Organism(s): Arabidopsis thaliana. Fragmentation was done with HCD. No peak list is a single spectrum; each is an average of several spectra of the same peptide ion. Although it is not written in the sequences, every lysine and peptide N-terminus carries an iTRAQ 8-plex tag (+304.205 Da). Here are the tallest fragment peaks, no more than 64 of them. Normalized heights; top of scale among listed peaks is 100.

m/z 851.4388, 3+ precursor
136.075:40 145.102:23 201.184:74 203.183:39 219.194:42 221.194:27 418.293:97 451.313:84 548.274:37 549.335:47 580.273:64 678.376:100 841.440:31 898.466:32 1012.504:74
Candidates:
#1 LMEYGNM[Oxidation]LVMEQENVK (prob. 0.85)
#2 other (prob. 0.15)
Theoretical neutral mass: 2551.2946 Da | Share of listed intensity explained: 62% | Bond coverage: 7 of 15 | Species: Arabidopsis thaliana
Peak assignments:
136.075 immonium Y
418.293 b1
451.313 y1
549.335 b2
678.376 b3
841.440 b4
898.466 b5
1012.504 b6